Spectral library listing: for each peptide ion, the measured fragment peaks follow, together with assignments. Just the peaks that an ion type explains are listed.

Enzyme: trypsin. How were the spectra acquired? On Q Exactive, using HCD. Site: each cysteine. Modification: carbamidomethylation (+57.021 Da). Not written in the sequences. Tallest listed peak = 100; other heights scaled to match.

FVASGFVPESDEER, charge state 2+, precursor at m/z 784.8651
120.080 22 imm. F
159.076 3 int. AS
171.112 16 int. VA
175.118 7 y1+
219.148 33 a2+
247.143 27 b2+
292.128 6 int. SGF
304.161 4 y2+
318.179 8 b3+
363.163 6 int. ASGF
391.196 4 int. SGFV
431.181 4 y7++
433.203 4 y3+
434.238 5 a5+
444.223 4 b5-H2O+
462.233 8 b5+
581.305 4 a6+
591.289 5 b6-H2O+
609.300 10 b6+
635.259 5 y5+
708.369 4 b7+
861.354 100 y7+
960.422 20 y8+
1107.492 10 y9+
1164.511 16 y10+
1251.543 16 y11+
1322.581 24 y12+
Confidence: 99%

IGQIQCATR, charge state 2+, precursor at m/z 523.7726
84.045 13 imm. Q-NH3
86.097 100 imm. L/I
101.071 25 imm. Q
143.117 7 a2+
171.112 10 b2+
175.118 16 y1+
299.170 22 b3+
347.202 8 y3+
429.712 11 y7-H2O++
507.232 15 y4+
514.771 9 parent-H2O++
635.289 29 y5+
748.374 22 y6+
771.384 6 b7+
876.433 5 y7+
933.453 21 y8+
Confidence: 99%

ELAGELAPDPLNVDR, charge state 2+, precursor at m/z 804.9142
175.118 22 y1+
215.138 13 a2+
243.133 15 b2+
258.107 15 int. AGE
296.159 7 b3-H2O+
300.154 7 int. GEL
314.172 7 b3+
353.180 8 b4-H2O+
371.193 12 b4+
482.221 15 b5-H2O+
500.228 11 b5+
595.304 7 b6-H2O+
613.314 7 b6+
675.344 8 y13-NH3++
684.356 8 b7+
713.392 59 y6+
925.469 100 y8+
996.507 37 y9+
1109.593 21 y10+
1295.655 9 y12+
Confidence: 99%